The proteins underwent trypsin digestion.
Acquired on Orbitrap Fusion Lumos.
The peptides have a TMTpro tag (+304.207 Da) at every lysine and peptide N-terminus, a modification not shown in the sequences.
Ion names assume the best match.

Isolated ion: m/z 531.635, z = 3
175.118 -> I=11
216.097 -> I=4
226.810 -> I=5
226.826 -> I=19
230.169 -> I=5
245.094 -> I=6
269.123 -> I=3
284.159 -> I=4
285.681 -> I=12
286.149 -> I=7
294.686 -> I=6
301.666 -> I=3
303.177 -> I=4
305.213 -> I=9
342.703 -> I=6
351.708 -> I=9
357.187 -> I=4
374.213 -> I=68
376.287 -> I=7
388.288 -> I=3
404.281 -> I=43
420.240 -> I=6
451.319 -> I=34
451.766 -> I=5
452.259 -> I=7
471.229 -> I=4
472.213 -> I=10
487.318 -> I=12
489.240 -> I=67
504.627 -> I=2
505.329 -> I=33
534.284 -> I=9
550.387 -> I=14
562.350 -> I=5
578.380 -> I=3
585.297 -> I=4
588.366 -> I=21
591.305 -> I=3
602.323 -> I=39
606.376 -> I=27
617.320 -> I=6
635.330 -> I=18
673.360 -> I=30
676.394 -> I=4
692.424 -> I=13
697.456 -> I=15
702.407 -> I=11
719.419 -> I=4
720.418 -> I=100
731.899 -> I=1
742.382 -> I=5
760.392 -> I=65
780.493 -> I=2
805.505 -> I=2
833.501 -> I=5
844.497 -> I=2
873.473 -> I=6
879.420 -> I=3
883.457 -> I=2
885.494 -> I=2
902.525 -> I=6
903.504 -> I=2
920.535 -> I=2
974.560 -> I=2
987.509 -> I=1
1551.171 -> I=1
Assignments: y1 = 175.118, y2 = 303.177, y3 = 374.213, y4 = 489.240, y5 = 602.323, y5^2 = 301.666, y6 = 673.360, y7 = 760.392, y8 = 873.473, y9 = 987.509, b1 = 404.281, b2 = 505.329, b3 = 606.376, b4 = 720.418, b5 = 833.501, b6 = 920.535, y2-NH3 = 286.149, y3-NH3 = 357.187, y4-H2O = 471.229, y4-NH3 = 472.213, y5-NH3 = 585.297, y7-H2O = 742.382, b2-H2O = 487.318, b3-H2O = 588.366, b4-H2O = 702.407, b6-H2O = 902.525, b6-NH3 = 903.504, a1 = 376.287, a3 = 578.380, a4 = 692.424, a5 = 805.505, int TN = 216.097, tag ion = 305.213
Best hit: VTTNISALN[+0.9840]AQR, 50%; alternatively VTTNISAIN[+0.9840]AQR, 50%
Neutral mass: 1591.883 Da